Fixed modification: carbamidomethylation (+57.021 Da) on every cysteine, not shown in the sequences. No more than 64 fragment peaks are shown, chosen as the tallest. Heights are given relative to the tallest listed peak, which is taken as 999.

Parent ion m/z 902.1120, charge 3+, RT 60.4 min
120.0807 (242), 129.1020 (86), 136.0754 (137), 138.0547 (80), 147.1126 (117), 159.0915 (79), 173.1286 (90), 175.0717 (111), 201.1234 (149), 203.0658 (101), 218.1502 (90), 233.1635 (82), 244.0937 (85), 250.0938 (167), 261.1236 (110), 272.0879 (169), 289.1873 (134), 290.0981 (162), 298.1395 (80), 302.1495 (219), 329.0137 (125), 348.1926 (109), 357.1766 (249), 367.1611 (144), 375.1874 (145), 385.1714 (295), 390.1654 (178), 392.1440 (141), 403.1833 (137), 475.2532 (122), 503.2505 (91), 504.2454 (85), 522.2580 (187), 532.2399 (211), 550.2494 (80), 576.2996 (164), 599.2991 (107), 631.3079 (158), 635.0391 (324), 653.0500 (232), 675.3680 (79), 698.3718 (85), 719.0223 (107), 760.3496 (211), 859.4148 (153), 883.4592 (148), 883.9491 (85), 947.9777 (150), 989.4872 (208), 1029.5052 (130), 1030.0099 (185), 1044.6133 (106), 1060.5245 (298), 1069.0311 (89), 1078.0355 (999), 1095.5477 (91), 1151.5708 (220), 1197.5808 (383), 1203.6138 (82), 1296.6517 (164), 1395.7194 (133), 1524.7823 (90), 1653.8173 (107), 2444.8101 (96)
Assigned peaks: Imm-F (120.08), y1-H2O (129.10), Imm-Y (136.08), y1 (147.11), a2 (175.07), y2-NH3 (201.12), b2 (203.07), y2 (218.15), int PY (261.12), b3-H2O (272.09), y3 (289.19), b3 (290.10), int SLF (348.19), int QEV (357.18), a4 (375.19), b4-H2O (385.17), int PYE (390.17), b4 (403.18), y5 (475.25), int PYEL (503.25), y11-NH3++ (522.26), b5-H2O (532.24), b5 (550.25), y6 (576.30), y12++ (599.30), int PYELQ (631.31), y7 (675.37), y14++ (698.37), int PYELQE (760.35), y17++ (883.46), y18++ (947.98), y10 (989.49), y19++ (1029.51), y19++ isotope (1030.01), y11 (1060.52), y20-H2O++ (1069.03), y20++ (1078.04), y21++ (1151.57), y12 (1197.58), y13 (1296.65), y14 (1395.72)
Sequence: SN[Deamidated]SLFPYELQEVVHANAEVTGEAAK
Est. probability: 98%
Elemental formula: C119H182N30O42 | Calculated mass: 2703.3028 Da | Precursor mass error: +4.2 ppm | Bonds covered: 18 of 24 | Neutral mass: 2703.314 Da | Order not shown by the fragments: S1-N2, L9-E11, N16-E18, G21-E22

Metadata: Sample conditions: organism: Brassica napus; material: rapeseed protein isolate; extract: alkaline extraction, acid precipitation, soluble at pH 7.2, ultrafiltration 3 kDa. Protease for the digest: trypsin. Fragmentation was carried out by HCD, with Orbitrap Exploris 480 as the instrument.